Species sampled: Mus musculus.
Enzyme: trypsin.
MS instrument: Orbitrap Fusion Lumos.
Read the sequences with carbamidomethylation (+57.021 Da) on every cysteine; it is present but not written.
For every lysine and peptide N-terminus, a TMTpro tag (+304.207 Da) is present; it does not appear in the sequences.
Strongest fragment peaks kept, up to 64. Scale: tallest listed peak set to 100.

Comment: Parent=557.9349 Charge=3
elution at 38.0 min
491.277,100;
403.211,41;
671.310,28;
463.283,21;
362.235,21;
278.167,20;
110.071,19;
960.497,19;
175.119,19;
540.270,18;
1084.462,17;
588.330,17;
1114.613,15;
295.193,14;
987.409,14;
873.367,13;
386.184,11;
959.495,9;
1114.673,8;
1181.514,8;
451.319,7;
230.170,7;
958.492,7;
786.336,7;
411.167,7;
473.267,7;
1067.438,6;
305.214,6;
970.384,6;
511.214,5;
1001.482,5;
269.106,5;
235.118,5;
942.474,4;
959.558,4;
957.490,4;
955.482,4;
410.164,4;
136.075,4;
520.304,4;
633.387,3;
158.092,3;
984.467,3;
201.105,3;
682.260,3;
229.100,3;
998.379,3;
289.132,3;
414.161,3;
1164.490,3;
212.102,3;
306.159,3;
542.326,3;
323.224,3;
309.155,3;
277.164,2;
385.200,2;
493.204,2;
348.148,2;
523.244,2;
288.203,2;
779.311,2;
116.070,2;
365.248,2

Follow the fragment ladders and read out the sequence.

With m/z 557.9349 and charge 3+, the precursor has a neutral mass of 1670.783 Da.

y fragments, read from the C-terminus, starting with one water and one proton (19.018):
y1 175.119: +156.101 = R
y2 306.159: +131.040 = M
y3 403.211: +97.052 = P
y4 540.270: +137.059 = H
y5 671.310: +131.040 = M
y6 786.336: +115.026 = D
y7 873.367: +87.031 = S
y8 987.409: +114.042 = N
y9 1084.462: +97.053 = P
y10 1181.514: +97.052 = P
What remains between the final y ion and the whole peptide (MH+)? 490.28 = maybe W, or A + D, or E + G, after taking off the terminal +304.21; order not shown

b ions in order from the N-terminus, measured from a proton (1.007):
b1 362.235: +361.228 = G with the terminal +304.21
b2 491.277: +129.042 = E
b3 588.330: +97.053 = P
b? 1001.482: +413.152 = a gap, left open

Matched to GEPPNSDMHPMR, 1670.783 Da calc.

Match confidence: 99%
Ion assignments: Imm-H 110.07, y1-NH3+ 158.09, y1+ 175.12, int PM-CO 201.11, int PN 212.10, int PM 229.10, int HP 235.12, int MH 269.11, y2-NH3+ 289.13, cleaved tag 305.21, y2+ 306.16, int PPN 309.16, b1+ 362.24, y3-H2O+ 385.20, y3-NH3+ 386.18, y3+ 403.21, int PNSD 414.16, a2+ 463.28, b2-H2O+ 473.27, b2+ 491.28, int PPNSD 511.21, y4-NH3+ 523.24, y4+ 540.27, b3+ 588.33, y5+ 671.31, int PNSDMH 682.26, y6+ 786.34, y7+ 873.37, y8-NH3+ 970.38, y8+ 987.41, b7+ 1001.48, y9-NH3+ 1067.44, y9+ 1084.46, y10-NH3+ 1164.49, y10+ 1181.51